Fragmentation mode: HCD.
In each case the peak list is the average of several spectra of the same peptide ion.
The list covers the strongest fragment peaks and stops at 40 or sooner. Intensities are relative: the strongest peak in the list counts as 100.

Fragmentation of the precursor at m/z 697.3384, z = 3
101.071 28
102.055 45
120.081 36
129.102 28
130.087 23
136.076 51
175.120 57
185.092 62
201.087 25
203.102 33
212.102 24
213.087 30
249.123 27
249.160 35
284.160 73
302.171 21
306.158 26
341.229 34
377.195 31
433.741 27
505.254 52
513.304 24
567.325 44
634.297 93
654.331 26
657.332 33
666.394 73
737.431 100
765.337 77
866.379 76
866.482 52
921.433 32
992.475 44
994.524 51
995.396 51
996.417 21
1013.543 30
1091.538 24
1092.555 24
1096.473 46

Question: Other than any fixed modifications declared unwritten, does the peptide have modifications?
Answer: No modifications to list.

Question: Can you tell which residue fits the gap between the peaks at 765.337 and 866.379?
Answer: Between the peaks lies a gap of 101.042, matching threonine (T), for which the residue mass is 101.048.

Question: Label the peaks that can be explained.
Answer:
b_7 737.431
y_5 634.297
y_6 765.337
y_7 866.379
b_5++ 284.160
b_6 666.394
y_1 175.120
b_8 866.482
y_4 505.254
b_9 994.524
y_9 1096.473
immonium E 102.055
b_5 567.325
b_3 341.229
y_3 377.195
immonium Q 101.071
b_8++ 433.741
y_2 306.158
b_12-H2O++ 654.331
internal-AE 201.087

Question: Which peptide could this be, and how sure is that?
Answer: {"ALRPEVAEQTETMEQAMR": "very strong"}